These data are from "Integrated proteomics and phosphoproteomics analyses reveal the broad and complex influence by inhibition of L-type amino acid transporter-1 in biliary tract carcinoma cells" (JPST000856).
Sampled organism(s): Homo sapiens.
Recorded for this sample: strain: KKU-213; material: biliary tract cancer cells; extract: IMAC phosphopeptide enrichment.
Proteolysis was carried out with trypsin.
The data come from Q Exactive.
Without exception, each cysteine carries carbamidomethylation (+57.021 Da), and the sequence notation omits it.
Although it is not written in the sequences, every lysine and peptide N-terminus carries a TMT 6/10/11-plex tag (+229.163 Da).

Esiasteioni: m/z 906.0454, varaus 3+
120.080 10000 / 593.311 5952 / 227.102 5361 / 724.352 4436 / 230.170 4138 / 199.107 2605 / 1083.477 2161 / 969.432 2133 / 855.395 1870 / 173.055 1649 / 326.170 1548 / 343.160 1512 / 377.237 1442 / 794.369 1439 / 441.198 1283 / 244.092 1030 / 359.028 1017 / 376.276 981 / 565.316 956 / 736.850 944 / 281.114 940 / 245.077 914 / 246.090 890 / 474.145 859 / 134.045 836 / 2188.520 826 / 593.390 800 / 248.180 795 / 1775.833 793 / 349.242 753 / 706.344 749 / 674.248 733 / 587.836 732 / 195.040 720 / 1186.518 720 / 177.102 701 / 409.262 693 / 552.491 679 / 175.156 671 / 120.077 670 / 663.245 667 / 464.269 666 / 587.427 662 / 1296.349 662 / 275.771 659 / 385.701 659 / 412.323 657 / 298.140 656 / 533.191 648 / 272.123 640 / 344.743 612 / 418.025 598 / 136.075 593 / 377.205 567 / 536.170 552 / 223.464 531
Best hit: FSEMMNNMGGDEDVDLPEVDGAD
P(correct): 0.90
Chemical formula: C108[13C]4H171N26[15N]O45S3
Precursor mass error: -1.7 ppm
Cleavages seen: 8 of 22
Protein: Prostaglandin E synthase 3 (PTGES3, Q15185)
Organism: Homo sapiens
Observed mass: 2715.114 Da
Termini: one end was not made by the enzyme
Stretches of unproven order: M8-A22
Annotation:
120.080 → immonium F
593.311 → b3
227.102 → int. PE
724.352 → b4
230.170 → whole tag
199.107 → int. PE-CO
1083.477 → b7
969.432 → b6
855.395 → b5
173.055 → int. GD
326.170 → int. DLP
343.160 → int. VDGA
377.237 → b1
441.198 → int. PEVD
244.092 → y3-H2O
565.316 → a3
245.077 → int. DE
246.090 → int. MN
134.045 → y1
349.242 → a1
706.344 → b4-H2O
464.269 → b2
272.123 → int. VDG